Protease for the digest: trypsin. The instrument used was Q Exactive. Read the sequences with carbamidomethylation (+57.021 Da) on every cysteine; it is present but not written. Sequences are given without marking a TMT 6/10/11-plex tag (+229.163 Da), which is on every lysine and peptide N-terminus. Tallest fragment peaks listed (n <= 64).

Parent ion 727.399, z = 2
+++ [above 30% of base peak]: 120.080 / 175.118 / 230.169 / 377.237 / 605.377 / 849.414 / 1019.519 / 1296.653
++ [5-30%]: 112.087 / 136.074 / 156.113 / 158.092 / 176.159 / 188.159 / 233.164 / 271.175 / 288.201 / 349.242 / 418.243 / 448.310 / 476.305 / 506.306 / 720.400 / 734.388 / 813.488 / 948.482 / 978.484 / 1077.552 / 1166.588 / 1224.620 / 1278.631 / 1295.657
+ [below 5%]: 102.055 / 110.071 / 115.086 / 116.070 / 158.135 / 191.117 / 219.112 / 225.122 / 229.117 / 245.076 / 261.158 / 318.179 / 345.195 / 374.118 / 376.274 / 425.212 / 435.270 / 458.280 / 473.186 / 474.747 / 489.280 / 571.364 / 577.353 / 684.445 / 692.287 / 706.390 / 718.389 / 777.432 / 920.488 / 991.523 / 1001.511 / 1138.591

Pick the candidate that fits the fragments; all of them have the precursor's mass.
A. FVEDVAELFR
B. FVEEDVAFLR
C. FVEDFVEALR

The answer is B. A count of matched b and y ions gives 8 for A, 15 for B and 7 for C.

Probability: 99%
Matched peaks: {"102.055": "Imm-E", "112.087": "Imm-R-NH3", "120.080": "Imm-F", "158.092": "y1-NH3", "175.118": "y1", "191.117": "internal AF-CO", "219.112": "internal AF", "229.117": "internal VE", "230.169": "cleaved tag", "233.164": "internal FL-CO", "245.076": "internal ED", "261.158": "internal FL", "271.175": "y2-NH3", "288.201": "y2", "318.179": "internal VAF", "349.242": "a1", "374.118": "internal EED", "377.237": "b1", "418.243": "y3-NH3", "435.270": "y3", "448.310": "a2", "473.186": "internal VEED", "476.305": "b2", "489.280": "y4-NH3", "506.306": "y4", "577.353": "a3", "605.377": "y5", "706.390": "a4", "718.389": "precursor-H2O²⁺", "720.400": "y6", "734.388": "b4", "849.414": "b5", "920.488": "a6", "948.482": "b6", "978.484": "y8", "991.523": "a7", "1001.511": "b7-H2O", "1019.519": "b7", "1077.552": "y9", "1138.591": "a8", "1166.588": "b8"}